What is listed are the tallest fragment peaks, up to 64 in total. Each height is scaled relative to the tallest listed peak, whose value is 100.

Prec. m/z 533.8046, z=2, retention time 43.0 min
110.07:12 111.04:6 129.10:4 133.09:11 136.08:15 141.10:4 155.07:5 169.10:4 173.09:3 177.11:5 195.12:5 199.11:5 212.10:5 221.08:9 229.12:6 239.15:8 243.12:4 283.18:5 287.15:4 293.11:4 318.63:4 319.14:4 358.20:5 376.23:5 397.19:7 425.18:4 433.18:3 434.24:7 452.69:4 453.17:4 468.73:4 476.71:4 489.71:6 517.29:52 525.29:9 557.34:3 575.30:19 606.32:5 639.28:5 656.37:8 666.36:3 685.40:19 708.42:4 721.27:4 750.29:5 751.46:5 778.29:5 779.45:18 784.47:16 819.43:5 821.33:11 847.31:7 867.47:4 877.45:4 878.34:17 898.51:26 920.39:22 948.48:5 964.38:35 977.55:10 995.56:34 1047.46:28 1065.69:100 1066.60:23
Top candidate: APNVQRIPTA - very strong
PTMs: none
Formula: C46H79N15O14
Mass error: +1.5 ppm
Matched intensity: 26%
Source protein: RNA-binding protein 47 (RBM47, A0AV96)
Location: 525-534
Taxon: Homo sapiens
Measured neutral mass: 1065.595 Da
Order taken from the database: P8-T9
Assigned peaks:
110.07 12 ?
111.04 6 ?
129.10 4 ?
133.09 11 ?
136.08 15 ?
141.10 4 a2
155.07 5 ?
169.10 4 b2
173.09 3 y2-H2O
177.11 5 ?
195.12 5 ?
199.11 5 ?
212.10 5 ?
221.08 9 ?
229.12 6 ?
239.15 8 ?
243.12 4 ?
283.18 5 ?
287.15 4 ?
293.11 4 ?
318.63 4 ?
319.14 4 ?
358.20 5 ?
376.23 5 ?
397.19 7 ?
425.18 4 ?
433.18 3 ?
434.24 7 ?
452.69 4 ?
453.17 4 ?
468.73 4 ?
476.71 4 ?
489.71 6 ?
517.29 52 ?
525.29 9 precursor-NH3++
557.34 3 y5
575.30 19 ?
606.32 5 ?
639.28 5 ?
656.37 8 ?
666.36 3 b6
685.40 19 y6
708.42 4 PNVQRI internal
721.27 4 ?
750.29 5 ?
751.46 5 a7
778.29 5 ?
779.45 18 b7
784.47 16 y7
819.43 5 ?
821.33 11 ?
847.31 7 ?
867.47 4 ?
877.45 4 ?
878.34 17 ?
898.51 26 y8
920.39 22 ?
948.48 5 ?
964.38 35 ?
977.55 10 b9
995.56 34 y9
1047.46 28 ?
1065.69 100 ?
1066.60 23 precursor

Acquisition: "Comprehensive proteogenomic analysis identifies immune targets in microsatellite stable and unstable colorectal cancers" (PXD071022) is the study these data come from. Organism: Homo sapiens. Conditions of this sample: material: primary tumor tissue (large intestine); clinical group: mucinous adenocarcinoma; extract: HLA class I peptides (W6/32 immunoprecipitation). Measurement was carried out with no protease digestion. Instrument: Orbitrap Ascend.